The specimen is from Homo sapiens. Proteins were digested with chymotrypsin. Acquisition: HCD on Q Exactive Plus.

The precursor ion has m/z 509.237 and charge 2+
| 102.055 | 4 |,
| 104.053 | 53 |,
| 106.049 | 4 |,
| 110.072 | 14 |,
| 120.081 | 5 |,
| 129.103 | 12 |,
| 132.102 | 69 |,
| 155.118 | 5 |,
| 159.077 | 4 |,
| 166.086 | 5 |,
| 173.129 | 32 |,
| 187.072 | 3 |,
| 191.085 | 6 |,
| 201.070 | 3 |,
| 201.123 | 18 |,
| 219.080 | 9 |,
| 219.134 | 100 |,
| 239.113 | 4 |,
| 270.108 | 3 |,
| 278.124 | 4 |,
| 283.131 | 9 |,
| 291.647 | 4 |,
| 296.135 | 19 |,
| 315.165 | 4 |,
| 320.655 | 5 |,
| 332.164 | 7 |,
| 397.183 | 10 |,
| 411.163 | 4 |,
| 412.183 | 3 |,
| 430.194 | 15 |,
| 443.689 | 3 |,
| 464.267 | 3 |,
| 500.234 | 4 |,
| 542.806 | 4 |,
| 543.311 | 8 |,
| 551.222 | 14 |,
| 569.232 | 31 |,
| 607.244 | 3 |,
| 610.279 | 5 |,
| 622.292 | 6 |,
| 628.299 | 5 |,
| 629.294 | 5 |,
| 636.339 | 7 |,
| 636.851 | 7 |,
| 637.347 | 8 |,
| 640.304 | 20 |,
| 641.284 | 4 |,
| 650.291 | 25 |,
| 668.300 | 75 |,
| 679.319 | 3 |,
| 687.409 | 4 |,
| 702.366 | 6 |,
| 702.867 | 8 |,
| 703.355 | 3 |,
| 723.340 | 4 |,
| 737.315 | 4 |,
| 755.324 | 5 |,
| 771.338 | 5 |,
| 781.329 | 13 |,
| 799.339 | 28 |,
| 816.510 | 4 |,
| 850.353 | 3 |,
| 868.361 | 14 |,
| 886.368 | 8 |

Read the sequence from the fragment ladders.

From precursor m/z 509.237 and charge 2+, the neutral mass comes to 1016.459 Da.

The b ladder begins at 1.007 (a proton) and is read from the N-terminus:
b2 159.077: +158.070 = a gap that could be A + S, or G + T
b3 296.135: +137.058 = H
b4 397.183: +101.048 = T
b6 569.232: +172.049 = a gap that could be D + G
b7 668.300: +99.068 = V
b8 799.339: +131.039 = M
b9 886.368: +87.029 = S
Step from the final b ion to the whole peptide (MH+ - H2O): 113.09 = L/I

Together the steps give {158.070}HT{172.049}VMSL, with each open stretch written as its mass. Leu and Ile weigh the same, so both are written L.

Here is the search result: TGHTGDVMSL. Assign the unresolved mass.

158.070 Da is TG, whose residues add up to 158.069.
172.049 Da is GD, whose residues add up to 172.048.
Whole peptide: calculated 1016.460 Da, measured 1016.459.

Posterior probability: 99%
Peak labels:
  104.053 imm(M)
  110.072 imm(H)
  132.102 y1
  159.077 b2
  191.085 internal-MS-28
  201.070 internal-MS-18
  201.123 y2-18
  219.080 internal-MS
  219.134 y2
  239.113 internal-HT
  278.124 b3-18
  296.135 b3
  332.164 y3-18
  397.183 b4
  411.163 internal-HTGD
  443.689 b9^2
  500.234 precursor-18^2
  551.222 b6-18
  569.232 b6
  640.304 a7
  650.291 b7-18
  668.300 b7
  781.329 b8-18
  799.339 b8
  868.361 b9-18
  886.368 b9